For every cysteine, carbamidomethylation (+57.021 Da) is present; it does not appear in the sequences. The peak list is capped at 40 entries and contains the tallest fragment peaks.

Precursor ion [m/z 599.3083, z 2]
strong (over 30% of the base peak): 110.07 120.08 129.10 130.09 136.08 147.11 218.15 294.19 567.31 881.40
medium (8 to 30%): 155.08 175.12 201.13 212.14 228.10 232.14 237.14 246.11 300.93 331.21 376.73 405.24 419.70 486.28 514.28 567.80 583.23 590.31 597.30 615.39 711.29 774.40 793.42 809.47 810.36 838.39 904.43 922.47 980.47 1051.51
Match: M(ox)KEQEIEFK
Probability: 90%
Close rivals: none
Formula: C52H84N12O18S
Error: +22.8 ppm
Bond coverage: 4 of 8
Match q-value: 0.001
Measured neutral mass: 1196.602 Da
Order taken from the database: M1-K2, Q4-E7
Ion assignments: 120.08: Imm-F, 130.09: y1-NH3+, 147.11: y1+, 294.19: y2+, 793.42: y6+, 904.43: y7-H2O+, 922.47: y7+

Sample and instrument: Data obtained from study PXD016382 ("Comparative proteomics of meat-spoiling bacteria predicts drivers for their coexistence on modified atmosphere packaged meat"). Digestion protease: trypsin. Instrument and fragmentation method: Q Exactive HF-X, HCD.